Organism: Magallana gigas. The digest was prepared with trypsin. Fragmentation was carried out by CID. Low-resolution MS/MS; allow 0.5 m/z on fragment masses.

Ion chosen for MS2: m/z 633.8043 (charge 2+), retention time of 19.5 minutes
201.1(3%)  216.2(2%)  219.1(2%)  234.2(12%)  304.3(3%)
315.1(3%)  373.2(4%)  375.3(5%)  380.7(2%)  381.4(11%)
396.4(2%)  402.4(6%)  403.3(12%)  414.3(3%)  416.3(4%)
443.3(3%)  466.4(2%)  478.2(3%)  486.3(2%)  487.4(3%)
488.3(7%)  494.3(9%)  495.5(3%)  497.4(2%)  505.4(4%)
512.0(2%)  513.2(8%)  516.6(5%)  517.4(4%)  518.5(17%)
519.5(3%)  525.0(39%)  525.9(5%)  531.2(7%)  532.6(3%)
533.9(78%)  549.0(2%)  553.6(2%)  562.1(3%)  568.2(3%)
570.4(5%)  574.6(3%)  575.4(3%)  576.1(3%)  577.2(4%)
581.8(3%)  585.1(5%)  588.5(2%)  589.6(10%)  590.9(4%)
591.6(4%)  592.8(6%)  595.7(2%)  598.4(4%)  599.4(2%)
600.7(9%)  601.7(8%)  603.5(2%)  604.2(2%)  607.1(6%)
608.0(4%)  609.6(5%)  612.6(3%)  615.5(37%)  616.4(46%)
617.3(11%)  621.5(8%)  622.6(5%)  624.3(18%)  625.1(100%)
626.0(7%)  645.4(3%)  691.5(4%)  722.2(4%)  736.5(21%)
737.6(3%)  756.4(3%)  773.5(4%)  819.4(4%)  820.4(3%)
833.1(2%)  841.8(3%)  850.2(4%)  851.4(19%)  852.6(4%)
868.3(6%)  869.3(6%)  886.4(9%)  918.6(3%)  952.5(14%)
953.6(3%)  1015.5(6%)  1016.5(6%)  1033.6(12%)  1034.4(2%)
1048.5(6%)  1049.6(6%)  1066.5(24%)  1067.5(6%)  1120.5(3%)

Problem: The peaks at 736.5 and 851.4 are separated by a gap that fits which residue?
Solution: The match is aspartate (D): gap 114.9, residue mass 115.0.

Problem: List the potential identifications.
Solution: SINTDNQLM(ox)SK, probability 99%

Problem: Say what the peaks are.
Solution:
mz,ion
234.2,y2
381.4,y3
494.3,y4
736.5,y6
851.4,y7
952.5,y8
1066.5,y9
533.9,y9++
201.1,b2
416.3,b4
645.4,b6
886.4,b8
1033.6,b9
1120.5,b10
216.2,y2-H2O
1048.5,y9-H2O
525.0,y9-H2O++
513.2,b5-H2O
756.4,b7-NH3
1015.5,b9-H2O
1016.5,b9-NH3
625.1,p-H2O++
495.5,y4 13C
737.6,y6 13C
852.6,y7 13C
953.6,y8 13C
1034.4,b9 13C
1067.5,y9 13C

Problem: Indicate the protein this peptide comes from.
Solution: Poly [ADP-ribose] polymerase (A0A8W8I2B4), residues 620 to 630; number of other genes with the same peptide: 1.

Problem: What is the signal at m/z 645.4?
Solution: m/z: 645.4 | Ion: b6 | Description: the first 6 residues (SINTDN), charge 1+

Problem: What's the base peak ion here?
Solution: That's p-H2O++ at m/z 625.1, in other words the whole peptide after loss of water.